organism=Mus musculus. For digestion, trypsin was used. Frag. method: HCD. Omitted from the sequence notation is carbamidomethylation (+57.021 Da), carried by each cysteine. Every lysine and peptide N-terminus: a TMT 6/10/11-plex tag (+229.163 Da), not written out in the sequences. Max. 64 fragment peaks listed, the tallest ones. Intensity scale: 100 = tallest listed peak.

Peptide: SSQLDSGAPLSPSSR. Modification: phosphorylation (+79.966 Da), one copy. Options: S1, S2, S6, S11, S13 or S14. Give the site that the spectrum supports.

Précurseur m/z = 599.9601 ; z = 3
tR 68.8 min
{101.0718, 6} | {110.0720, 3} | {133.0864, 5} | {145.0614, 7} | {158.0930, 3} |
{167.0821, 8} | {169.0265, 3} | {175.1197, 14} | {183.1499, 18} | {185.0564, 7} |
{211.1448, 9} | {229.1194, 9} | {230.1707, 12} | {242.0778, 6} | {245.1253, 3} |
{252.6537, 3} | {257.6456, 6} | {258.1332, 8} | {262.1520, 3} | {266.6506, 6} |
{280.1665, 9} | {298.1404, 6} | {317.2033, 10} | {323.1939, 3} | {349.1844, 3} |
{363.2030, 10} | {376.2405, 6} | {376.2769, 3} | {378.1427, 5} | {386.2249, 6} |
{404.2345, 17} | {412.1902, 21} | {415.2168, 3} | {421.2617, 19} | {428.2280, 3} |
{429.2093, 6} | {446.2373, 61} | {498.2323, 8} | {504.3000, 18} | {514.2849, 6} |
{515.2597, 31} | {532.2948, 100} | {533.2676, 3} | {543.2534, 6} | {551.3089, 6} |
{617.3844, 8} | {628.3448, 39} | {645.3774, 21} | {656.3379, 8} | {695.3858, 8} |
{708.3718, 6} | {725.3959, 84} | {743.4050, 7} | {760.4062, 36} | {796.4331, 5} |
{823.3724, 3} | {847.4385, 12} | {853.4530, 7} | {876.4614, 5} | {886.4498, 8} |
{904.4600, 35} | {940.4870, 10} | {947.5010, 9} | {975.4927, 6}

Position of the modification: S11. Written out: SSQLDSGAPLS[Phospho]PSSR. Placement on S11 fits y3 at 349.1844 and y4 at 446.2373; placement on S13 does not. Modification at S11 explains y2 at 262.1520, y3 at 349.1844 and y4 at 446.2373; modification at S14 does not. y7++ at 412.1902, b6 at 847.4385 and b7 at 904.4600 will fit S11 but will not fit S6.

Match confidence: almost certain, 99%
Annotation:
| m/z | ion |
|---|---|
| 101.0718 | imm. Q |
| 145.0614 | int SG |
| 158.0930 | y1-NH3 |
| 175.1197 | y1 |
| 183.1499 | int PL-CO |
| 211.1448 | int PL |
| 229.1194 | int LD |
| 230.1707 | intact tag |
| 245.1253 | y2-NH3 |
| 258.1332 | y5-H3PO4++ |
| 262.1520 | y2 |
| 317.2033 | b1 |
| 349.1844 | y3 |
| 363.2030 | y7-H3PO4++ |
| 376.2405 | a2 |
| 378.1427 | int PLS[Phospho] |
| 386.2249 | b2-H2O |
| 404.2345 | b2 |
| 412.1902 | y7++ |
| 428.2280 | y4-H2O |
| 429.2093 | y4-NH3 |
| 446.2373 | y4 |
| 504.3000 | a3 |
| 514.2849 | b3-H2O |
| 532.2948 | b3 |
| 617.3844 | a4 |
| 645.3774 | b4 |
| 725.3959 | y7-H3PO4 |
| 760.4062 | b5 |
| 796.4331 | y8-H3PO4 |
| 823.3724 | y7 |
| 847.4385 | b6 |
| 853.4530 | y9-H3PO4 |
| 876.4614 | a7 |
| 886.4498 | b7-H2O |
| 904.4600 | b7 |
| 940.4870 | y10-H3PO4 |
| 947.5010 | a8 |
| 975.4927 | b8 |